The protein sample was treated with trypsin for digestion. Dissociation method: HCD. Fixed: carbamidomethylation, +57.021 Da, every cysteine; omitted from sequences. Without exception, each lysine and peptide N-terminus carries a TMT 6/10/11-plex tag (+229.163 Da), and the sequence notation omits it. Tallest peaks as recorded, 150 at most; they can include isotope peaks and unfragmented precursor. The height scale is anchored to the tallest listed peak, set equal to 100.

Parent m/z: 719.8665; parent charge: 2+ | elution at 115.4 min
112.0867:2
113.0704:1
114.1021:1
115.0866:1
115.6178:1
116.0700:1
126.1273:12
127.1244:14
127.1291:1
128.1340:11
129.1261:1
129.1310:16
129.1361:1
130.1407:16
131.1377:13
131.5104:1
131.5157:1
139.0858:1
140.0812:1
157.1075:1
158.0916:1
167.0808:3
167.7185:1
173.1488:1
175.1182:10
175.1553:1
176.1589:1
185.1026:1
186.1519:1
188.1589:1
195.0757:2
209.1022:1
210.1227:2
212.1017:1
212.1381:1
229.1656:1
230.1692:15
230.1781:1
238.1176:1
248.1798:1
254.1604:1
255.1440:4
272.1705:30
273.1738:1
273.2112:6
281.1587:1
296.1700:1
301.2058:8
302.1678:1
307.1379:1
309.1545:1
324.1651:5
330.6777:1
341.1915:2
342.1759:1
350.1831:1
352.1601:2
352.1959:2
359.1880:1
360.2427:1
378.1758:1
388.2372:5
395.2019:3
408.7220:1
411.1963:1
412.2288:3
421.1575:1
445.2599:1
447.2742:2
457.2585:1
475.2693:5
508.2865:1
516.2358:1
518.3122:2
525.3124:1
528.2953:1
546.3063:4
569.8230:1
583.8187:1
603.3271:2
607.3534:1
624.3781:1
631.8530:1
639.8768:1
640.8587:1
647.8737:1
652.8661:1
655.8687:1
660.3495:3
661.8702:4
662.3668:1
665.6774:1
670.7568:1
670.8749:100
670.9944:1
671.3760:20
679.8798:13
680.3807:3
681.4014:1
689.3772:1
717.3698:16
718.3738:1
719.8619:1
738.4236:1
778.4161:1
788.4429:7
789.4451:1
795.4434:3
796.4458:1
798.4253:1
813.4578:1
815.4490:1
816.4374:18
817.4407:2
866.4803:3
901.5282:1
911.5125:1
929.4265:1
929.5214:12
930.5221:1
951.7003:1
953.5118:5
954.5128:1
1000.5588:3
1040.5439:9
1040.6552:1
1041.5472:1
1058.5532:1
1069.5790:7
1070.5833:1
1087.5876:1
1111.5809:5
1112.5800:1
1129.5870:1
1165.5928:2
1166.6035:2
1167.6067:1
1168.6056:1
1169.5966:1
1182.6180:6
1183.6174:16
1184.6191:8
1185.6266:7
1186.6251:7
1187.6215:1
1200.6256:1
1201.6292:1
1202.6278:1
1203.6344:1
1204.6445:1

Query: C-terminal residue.
Arginine (R)

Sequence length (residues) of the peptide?
13 residues long.

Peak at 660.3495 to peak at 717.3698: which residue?
Measured gap 57.0203 versus residue mass 57.0215: a match to glycine (G).

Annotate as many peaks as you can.
112.0867 immonium R-NH3, 126.1273 tag reporter, 127.1244 tag reporter, 127.1291 tag reporter, 128.1340 tag reporter, 129.1261 tag reporter, 129.1310 tag reporter, 129.1361 tag reporter, 130.1407 tag reporter, 131.1377 tag reporter, 157.1075 y1-H2O, 158.0916 y1-NH3, 175.1182 y1, 230.1692 tag ion, 254.1604 y2-H2O, 255.1440 y2-NH3, 272.1705 y2, 273.1738 y2 13C, 273.2112 a1, 301.2058 b1, 341.1915 y3-H3PO4, 360.2427 a2, 388.2372 b2, 412.2288 y4-H3PO4, 421.1575 y3-H2O, 447.2742 a3, 457.2585 b3-H2O, 475.2693 b3, 518.3122 a4, 525.3124 y5-H3PO4, 528.2953 b4-H2O, 546.3063 b4, 603.3271 b5, 624.3781 y6-H3PO4, 660.3495 b6, 670.8749 precursor-H3PO4^2, 671.3760 precursor-H3PO4^2 13C, 681.4014 y7-H3PO4, 689.3772 a7, 717.3698 b7, 718.3738 b7 13C, 719.8619 precursor^2, 738.4236 y8-H3PO4, 788.4429 a8, 789.4451 a8 13C, 795.4434 y9-H3PO4, 796.4458 y9-H3PO4 13C, 798.4253 b8-H2O, 816.4374 b8, 817.4407 b8 13C, 866.4803 y10-H3PO4, 901.5282 a9, 911.5125 b9-H2O, 929.5214 b9, 930.5221 b9 13C, 953.5118 y11-H3PO4, 954.5128 y11-H3PO4 13C, 1000.5588 b10, 1040.5439 y12-H3PO4, 1041.5472 y12-H3PO4 13C, 1069.5790 b11-H3PO4, 1070.5833 b11-H3PO4 13C

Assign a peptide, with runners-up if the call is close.
#1 ASSAGGGVLAS(+79.97)PR (confidence 99%)